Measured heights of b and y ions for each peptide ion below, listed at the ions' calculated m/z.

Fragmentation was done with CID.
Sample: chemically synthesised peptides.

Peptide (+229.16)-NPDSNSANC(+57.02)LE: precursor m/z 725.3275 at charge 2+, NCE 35
261.145 | 6 [y_2],
344.213 | 19 [b_1],
421.175 | 8 [y_3],
441.266 | 1 [b_2],
535.218 | 19 [y_4],
556.293 | 10 [b_3],
606.255 | 100 [y_5],
643.325 | 45 [b_4],
693.287 | 68 [y_6],
757.368 | 34 [b_5],
807.330 | 5 [y_7],
844.400 | 7 [b_6],
894.362 | 6 [y_8],
915.437 | 29 [b_7],
1029.480 | 18 [b_8],
1106.442 | 13 [y_10],
1189.510 | 17 [b_9]

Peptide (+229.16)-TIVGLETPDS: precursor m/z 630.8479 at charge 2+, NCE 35
318.130 | 55 [y_3],
419.177 | 32 [y_4],
444.302 | 6 [b_2],
543.370 | 9 [b_3],
548.220 | 13 [y_5],
600.392 | 15 [b_4],
713.476 | 20 [b_5],
718.325 | 5 [y_7],
817.394 | 6 [y_8],
842.518 | 45 [b_6],
943.566 | 100 [b_7]

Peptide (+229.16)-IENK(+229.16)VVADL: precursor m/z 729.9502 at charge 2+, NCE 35
343.254 | 4 [b_1],
472.297 | 18 [b_2],
521.837 | 29 [b_5++],
571.371 | 41 [b_6++],
586.340 | 2 [b_3],
606.889 | 27 [b_7++],
664.403 | 100 [b_8++],
873.561 | 2 [y_6],
943.598 | 1 [b_4],
987.604 | 6 [y_7],
1042.666 | 1 [b_5],
1116.646 | 6 [y_8]

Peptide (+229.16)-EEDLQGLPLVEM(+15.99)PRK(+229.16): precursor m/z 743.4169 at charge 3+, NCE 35
315.218 | 4 [y_3++],
359.213 | 12 [b_1],
376.276 | 15 [y_1],
388.736 | 13 [y_4++],
453.257 | 2 [y_5++],
488.255 | 15 [b_2],
502.792 | 3 [y_6++],
532.377 | 4 [y_2],
559.334 | 4 [y_7++],
603.282 | 100 [b_3],
607.860 | 27 [y_8++],
629.430 | 10 [y_3],
664.402 | 4 [y_9++],
692.913 | 18 [y_10++],
716.366 | 94 [b_4],
756.942 | 10 [y_11++],
776.465 | 5 [y_4],
813.484 | 61 [y_12++],
844.425 | 21 [b_5],
870.998 | 15 [y_13++],
901.446 | 32 [b_6],
905.508 | 8 [y_5],
926.987 | 11 [b_14++],
935.519 | 22 [y_14++],
1004.576 | 45 [y_6],
1014.531 | 54 [b_7],
1111.583 | 2 [b_8],
1214.713 | 15 [y_8],
1224.667 | 5 [b_9],
1323.736 | 2 [b_10],
1327.797 | 5 [y_9],
1384.818 | 1 [y_10],
1452.778 | 11 [b_11]

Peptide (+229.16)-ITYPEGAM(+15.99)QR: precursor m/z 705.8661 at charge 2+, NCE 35
303.178 | 5 [y_2],
343.254 | 55 [b_1],
402.687 | 1 [y_7++],
444.302 | 38 [b_2],
450.213 | 1 [y_3],
521.250 | 1 [y_4],
578.271 | 58 [y_5],
607.365 | 79 [b_3],
804.367 | 66 [y_7],
833.461 | 100 [b_5],
890.482 | 10 [b_6],
961.519 | 35 [b_7],
967.430 | 27 [y_8],
1068.478 | 77 [y_9],
1108.555 | 10 [b_8],
1236.613 | 8 [b_9]

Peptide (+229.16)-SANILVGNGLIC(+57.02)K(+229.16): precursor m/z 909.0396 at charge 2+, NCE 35
317.202 | 4 [b_1],
376.276 | 16 [y_1],
388.239 | 8 [b_2],
502.282 | 38 [b_3],
536.306 | 36 [y_2],
545.318 | 1 [y_8++],
615.366 | 48 [b_4],
649.390 | 23 [y_3],
728.450 | 74 [b_5],
762.474 | 7 [y_4],
819.496 | 25 [y_5],
827.519 | 70 [b_6],
884.540 | 14 [b_7],
933.539 | 11 [y_6],
990.560 | 100 [y_7],
998.583 | 14 [b_8],
1055.605 | 9 [b_9],
1089.629 | 50 [y_8],
1168.689 | 18 [b_10],
1202.713 | 45 [y_9],
1281.773 | 16 [b_11],
1315.797 | 8 [y_10],
1429.840 | 8 [y_11],
1441.803 | 7 [b_12],
1500.877 | 5 [y_12]

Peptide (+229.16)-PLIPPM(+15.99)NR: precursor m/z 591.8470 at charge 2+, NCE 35
175.119 | 2 [y_1],
289.162 | 2 [y_2],
315.655 | 2 [y_5++],
372.197 | 1 [y_6++],
428.739 | 2 [y_7++],
440.307 | 30 [b_2],
533.250 | 4 [y_4],
553.391 | 100 [b_3],
630.303 | 59 [y_5],
650.444 | 2 [b_4],
743.387 | 10 [y_6],
856.471 | 3 [y_7],
894.532 | 2 [b_6],
1008.575 | 4 [b_7]

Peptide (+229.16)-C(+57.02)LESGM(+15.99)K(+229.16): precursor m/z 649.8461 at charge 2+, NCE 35
376.276 | 15 [y_1],
390.201 | 10 [b_1],
455.249 | 4 [y_6++],
503.285 | 9 [b_2],
523.311 | 3 [y_2],
580.333 | 6 [y_3],
632.328 | 100 [b_3],
667.365 | 10 [y_4],
719.360 | 6 [b_4],
776.381 | 3 [b_5],
796.407 | 6 [y_5],
909.491 | 7 [y_6],
923.416 | 4 [b_6]

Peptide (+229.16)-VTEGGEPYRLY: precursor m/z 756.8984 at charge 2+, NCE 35
295.165 | 2 [y_2],
329.239 | 15 [b_1],
430.286 | 8 [b_2],
451.266 | 2 [y_3],
559.329 | 24 [b_3],
609.819 | 77 [b_9++],
614.330 | 1 [y_4],
616.350 | 5 [b_4],
666.361 | 20 [b_10++],
673.372 | 11 [b_5],
711.382 | 79 [y_5],
802.414 | 100 [b_6],
840.425 | 2 [y_6],
897.446 | 4 [y_7],
899.467 | 2 [b_7],
954.468 | 39 [y_8],
1062.531 | 8 [b_8],
1083.510 | 10 [y_9],
1184.558 | 40 [y_10]

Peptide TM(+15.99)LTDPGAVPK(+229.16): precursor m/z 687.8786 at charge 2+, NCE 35
249.090 | 5 [b_2],
362.174 | 7 [b_3],
376.276 | 11 [y_1],
399.258 | 3 [y_6++],
456.771 | 2 [y_7++],
463.222 | 5 [b_4],
473.328 | 100 [y_2],
563.837 | 8 [y_9++],
572.397 | 34 [y_3],
578.249 | 49 [b_5],
637.355 | 2 [y_10++],
643.434 | 6 [y_4],
675.302 | 4 [b_6],
700.456 | 4 [y_5],
732.323 | 4 [b_7],
797.508 | 75 [y_6],
803.360 | 22 [b_8],
902.429 | 57 [b_9],
912.535 | 11 [y_7],
999.482 | 2 [b_10],
1013.583 | 9 [y_8],
1126.667 | 4 [y_9]

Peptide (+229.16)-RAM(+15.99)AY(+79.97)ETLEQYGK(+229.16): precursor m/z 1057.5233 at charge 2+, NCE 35
376.276 | 73 [y_1],
386.271 | 24 [b_1],
433.297 | 54 [y_2],
457.308 | 17 [b_2],
483.777 | 3 [y_6++],
524.230 | 4 [b_6++],
534.300 | 2 [y_7++],
574.754 | 12 [b_7++],
596.361 | 63 [y_3],
604.344 | 14 [b_3],
675.381 | 8 [b_4],
720.336 | 5 [y_9++],
724.419 | 100 [y_4],
755.855 | 5 [y_10++],
759.847 | 9 [b_10++],
829.373 | 24 [y_11++],
841.378 | 20 [b_11++],
853.462 | 62 [y_5],
864.891 | 4 [y_12++],
869.889 | 25 [b_12++],
918.411 | 17 [b_5],
966.546 | 52 [y_6],
1047.453 | 12 [b_6],
1067.593 | 34 [y_7],
1148.501 | 12 [b_7],
1196.636 | 10 [y_8],
1261.585 | 17 [b_8],
1390.628 | 45 [b_9],
1439.666 | 9 [y_9],
1510.703 | 14 [y_10],
1518.686 | 11 [b_10],
1657.738 | 12 [y_11],
1681.749 | 19 [b_11],
1728.775 | 25 [y_12],
1738.771 | 9 [b_12]